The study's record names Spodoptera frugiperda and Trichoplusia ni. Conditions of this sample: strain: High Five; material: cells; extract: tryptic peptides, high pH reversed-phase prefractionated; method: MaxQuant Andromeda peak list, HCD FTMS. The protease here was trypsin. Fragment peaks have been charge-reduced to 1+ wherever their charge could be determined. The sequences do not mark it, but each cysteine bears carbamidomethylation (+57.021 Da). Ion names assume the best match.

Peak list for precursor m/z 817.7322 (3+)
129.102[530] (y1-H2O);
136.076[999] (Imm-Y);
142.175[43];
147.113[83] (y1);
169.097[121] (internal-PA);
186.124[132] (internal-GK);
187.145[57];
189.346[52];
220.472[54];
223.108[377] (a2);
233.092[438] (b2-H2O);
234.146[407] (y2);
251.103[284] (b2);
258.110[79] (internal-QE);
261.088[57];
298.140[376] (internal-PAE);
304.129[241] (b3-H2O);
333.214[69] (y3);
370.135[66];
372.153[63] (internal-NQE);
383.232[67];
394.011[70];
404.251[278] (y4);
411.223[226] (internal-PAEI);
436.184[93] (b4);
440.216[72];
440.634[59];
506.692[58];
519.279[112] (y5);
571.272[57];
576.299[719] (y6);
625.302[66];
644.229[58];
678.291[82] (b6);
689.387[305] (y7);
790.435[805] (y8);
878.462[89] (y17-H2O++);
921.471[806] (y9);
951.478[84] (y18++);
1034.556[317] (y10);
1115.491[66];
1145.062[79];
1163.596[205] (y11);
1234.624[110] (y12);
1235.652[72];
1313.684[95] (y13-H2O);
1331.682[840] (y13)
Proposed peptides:
- YSANNQEQGKPAEIMTIGDAVSK | almost certain, 99%
Calculated mass: 2450.1748 Da | Intensity explained: 90% | Bond coverage: 17 of 22 | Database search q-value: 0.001 | Protein match: Glycine--tRNA ligase (LOC113494610, A0A7E5VKI3) | Organism: Trichoplusia ni | Neutral mass: 2450.175 Da | Specificity: one end was not made by the enzyme | Order not shown by the fragments: Y1-S2, A3-N4, E7-K10